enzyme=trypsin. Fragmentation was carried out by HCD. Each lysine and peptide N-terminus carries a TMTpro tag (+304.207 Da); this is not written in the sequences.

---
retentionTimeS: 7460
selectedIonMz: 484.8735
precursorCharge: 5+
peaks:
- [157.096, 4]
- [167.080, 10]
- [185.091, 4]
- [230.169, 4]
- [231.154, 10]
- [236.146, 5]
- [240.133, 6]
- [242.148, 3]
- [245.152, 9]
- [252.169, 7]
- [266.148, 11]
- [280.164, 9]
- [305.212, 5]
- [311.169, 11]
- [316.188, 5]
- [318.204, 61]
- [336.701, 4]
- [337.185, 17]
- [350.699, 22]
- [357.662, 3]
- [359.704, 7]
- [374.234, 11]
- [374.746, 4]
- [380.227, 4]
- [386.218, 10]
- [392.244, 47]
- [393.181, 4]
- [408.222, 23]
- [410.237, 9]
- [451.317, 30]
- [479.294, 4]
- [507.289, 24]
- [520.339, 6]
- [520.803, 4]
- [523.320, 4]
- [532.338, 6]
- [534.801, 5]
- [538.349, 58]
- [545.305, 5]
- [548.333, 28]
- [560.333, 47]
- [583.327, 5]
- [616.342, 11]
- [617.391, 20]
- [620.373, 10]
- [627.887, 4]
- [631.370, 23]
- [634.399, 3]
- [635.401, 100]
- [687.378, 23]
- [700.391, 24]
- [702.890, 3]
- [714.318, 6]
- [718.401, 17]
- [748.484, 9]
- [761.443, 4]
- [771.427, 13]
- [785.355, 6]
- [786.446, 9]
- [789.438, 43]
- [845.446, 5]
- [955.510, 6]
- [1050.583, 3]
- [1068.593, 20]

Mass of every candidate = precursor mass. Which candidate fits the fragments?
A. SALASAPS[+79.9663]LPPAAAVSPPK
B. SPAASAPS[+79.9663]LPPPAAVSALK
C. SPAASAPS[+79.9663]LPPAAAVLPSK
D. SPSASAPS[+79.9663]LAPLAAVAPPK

C: SPAASAPS[+79.9663]LPPAAAVLPSK.

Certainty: firm, 98%
Assignments:
ion	m/z
internal PS-CO	157.096
internal PS-H2O	167.080
internal PS	185.091
internal PAA	240.133
internal AAV	242.148
internal PPA	266.148
tag ion	305.212
internal PAAA	311.169
y3++	318.204
internal PPAA	337.185
y4++	374.746
b1	392.244
internal PPAAA	408.222
internal PAAAV	410.237
y1	451.317
internal PPAAAV	507.289
y2-H2O	520.339
internal PAAAVL	523.320
a3	532.338
y2	538.349
b3	560.333
y3-H2O	617.391
y10++	627.887
b4	631.370
y3	635.401
b5-H2O	700.391
b5	718.401
y4	748.484
a6	761.443
b6-H2O	771.427
b6	789.438
b8-H3PO4	955.510
b9-H3PO4	1068.593